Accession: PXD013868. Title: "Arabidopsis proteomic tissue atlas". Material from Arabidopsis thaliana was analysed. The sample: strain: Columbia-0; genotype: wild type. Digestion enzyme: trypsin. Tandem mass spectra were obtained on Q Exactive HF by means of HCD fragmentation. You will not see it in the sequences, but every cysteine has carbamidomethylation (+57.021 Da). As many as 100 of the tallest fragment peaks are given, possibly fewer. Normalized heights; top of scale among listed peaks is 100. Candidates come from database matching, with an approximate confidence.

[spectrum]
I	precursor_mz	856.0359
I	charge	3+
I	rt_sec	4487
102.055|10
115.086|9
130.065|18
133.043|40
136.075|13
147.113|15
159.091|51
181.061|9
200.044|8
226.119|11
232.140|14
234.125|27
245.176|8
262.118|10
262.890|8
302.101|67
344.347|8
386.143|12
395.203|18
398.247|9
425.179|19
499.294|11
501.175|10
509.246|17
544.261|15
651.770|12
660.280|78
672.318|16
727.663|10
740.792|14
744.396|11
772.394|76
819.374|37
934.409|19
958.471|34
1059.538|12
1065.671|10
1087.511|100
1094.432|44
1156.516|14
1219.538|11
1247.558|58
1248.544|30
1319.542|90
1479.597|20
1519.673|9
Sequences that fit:
* RQLTGSEWECPQCDFYNYGR (near certain, 99%)
Modifications: only the fixed ones
Error: +2.2 ppm
Cleavages seen: 13 of 19
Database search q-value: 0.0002
Peak assignments:
Imm-E: 102.055
Imm-C(cam): 133.043
Imm-Y: 136.075
Imm-W: 159.091
int(PQ): 226.119
y2: 232.140
y3: 395.203
b3: 398.247
int(FYN): 425.179
b4: 499.294
int(PQCD): 501.175
y4: 509.246
b9++: 544.261
y10-NH3++: 651.770
y10++: 660.280
y5: 672.318
a7: 744.396
b7: 772.394
y6: 819.374
y7: 934.409
b8: 958.471
b9: 1087.511
y8: 1094.432
b10: 1247.558
y10: 1319.542
y11: 1479.597